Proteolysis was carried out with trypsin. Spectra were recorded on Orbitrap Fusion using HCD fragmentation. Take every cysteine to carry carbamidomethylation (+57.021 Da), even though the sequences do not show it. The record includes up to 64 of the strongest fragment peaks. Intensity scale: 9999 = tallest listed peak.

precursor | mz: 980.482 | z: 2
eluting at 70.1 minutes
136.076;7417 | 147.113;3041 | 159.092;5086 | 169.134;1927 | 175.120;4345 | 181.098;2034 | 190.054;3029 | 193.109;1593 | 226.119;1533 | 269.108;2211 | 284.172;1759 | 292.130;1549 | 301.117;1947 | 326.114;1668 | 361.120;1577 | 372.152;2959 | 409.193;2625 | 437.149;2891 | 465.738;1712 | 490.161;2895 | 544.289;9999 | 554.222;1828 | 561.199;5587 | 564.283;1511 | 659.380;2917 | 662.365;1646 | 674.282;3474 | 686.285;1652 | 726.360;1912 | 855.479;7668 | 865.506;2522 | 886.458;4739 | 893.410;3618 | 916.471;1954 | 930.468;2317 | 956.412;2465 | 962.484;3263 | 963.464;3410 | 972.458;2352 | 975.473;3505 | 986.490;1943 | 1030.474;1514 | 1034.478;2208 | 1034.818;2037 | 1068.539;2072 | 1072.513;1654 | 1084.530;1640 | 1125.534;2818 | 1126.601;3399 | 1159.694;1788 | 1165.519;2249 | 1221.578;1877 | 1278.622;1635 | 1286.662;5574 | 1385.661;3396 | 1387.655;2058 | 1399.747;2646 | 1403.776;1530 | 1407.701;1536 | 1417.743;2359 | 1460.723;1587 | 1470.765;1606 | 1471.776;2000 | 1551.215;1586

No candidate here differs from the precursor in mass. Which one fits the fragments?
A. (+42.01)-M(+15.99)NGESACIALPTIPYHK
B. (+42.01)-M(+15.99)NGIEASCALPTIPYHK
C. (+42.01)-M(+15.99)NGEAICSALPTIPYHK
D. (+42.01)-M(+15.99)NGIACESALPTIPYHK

Answer: C
Looking at matched b and y ions, we get 8 for A, 8 for B, 12 for C and 6 for D.

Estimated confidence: very likely, 90%
Annotated peaks: 147.113: y1; 284.172: y2; 544.289: y4; 855.479: y7; 1286.662: y11; 1399.747: y12; 1470.765: y13; 190.054: b1; 361.120: b3; 490.161: b4; 561.199: b5; 674.282: b6; 301.117: NGE internal; 372.152: NGEA internal; 136.076: Imm-Y; 1471.776: y13 iso1